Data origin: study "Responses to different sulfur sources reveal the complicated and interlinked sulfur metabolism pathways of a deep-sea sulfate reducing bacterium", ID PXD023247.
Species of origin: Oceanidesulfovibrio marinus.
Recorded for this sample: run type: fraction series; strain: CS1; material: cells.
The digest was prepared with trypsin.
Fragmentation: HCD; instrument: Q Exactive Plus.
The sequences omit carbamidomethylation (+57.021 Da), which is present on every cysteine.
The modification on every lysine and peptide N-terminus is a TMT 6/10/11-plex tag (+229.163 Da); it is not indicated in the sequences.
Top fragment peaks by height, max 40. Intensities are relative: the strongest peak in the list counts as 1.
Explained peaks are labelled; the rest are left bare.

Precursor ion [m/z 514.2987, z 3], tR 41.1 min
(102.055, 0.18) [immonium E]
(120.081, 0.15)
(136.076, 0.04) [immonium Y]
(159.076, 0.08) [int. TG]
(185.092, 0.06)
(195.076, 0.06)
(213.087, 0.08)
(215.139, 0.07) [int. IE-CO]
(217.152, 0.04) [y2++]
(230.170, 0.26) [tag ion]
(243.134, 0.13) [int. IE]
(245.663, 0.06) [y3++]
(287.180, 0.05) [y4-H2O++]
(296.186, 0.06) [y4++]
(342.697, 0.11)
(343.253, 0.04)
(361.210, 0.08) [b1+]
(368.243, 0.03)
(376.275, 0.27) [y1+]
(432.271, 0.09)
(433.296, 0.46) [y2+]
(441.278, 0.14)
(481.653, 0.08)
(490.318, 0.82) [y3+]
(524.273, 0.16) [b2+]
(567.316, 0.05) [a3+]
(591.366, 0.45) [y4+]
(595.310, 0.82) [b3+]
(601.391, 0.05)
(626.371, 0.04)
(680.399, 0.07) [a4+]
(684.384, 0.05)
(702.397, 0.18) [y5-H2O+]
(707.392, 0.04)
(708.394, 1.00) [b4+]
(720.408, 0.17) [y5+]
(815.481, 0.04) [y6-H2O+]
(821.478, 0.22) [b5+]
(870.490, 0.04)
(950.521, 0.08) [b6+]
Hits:
  MYAIIETGGK (0.99)
Precursor mass error: +0.4 ppm
Share of listed intensity explained: 85%
Cleavages seen: 9 of 9
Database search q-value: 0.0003
Protein: Large ribosomal subunit protein bL21 (rplU, A0A6P1ZKK3)
Residues: 1-10
Taxon: Oceanidesulfovibrio marinus
Order not shown by the fragments: none